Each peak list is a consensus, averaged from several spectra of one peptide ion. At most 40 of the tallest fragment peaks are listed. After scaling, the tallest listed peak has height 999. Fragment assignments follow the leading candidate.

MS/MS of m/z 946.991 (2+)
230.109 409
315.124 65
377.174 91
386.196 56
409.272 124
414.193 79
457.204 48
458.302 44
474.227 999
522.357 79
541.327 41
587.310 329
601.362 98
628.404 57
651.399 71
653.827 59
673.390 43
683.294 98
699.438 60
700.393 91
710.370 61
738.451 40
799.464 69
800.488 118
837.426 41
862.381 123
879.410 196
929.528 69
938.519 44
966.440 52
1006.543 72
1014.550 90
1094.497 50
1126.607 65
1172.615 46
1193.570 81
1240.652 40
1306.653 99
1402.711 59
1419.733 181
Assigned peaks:
- y2, 230.109
- y3, 377.174
- y4, 474.227
- y5, 587.310
- y6, 700.393
- y7, 799.464
- y9, 1014.550
- b3, 315.124
- b4, 414.193
- b7, 683.294
- b9, 879.410
- b10, 966.440
- b11, 1094.497
- b12, 1193.570
- b13, 1306.653
- b14, 1419.733
- y4-17, 457.204
- b9-17, 862.381
- b14-17, 1402.711
- a4, 386.196
Peptide matches:
- AENVGPDPVSQVLLPFPN, probability 99%
Elemental formula: C86H133N21O27
Calculated mass: 1891.9680 Da
Explained intensity: 72%

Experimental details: This one is from Zea mays. Acquired with CID fragmentation.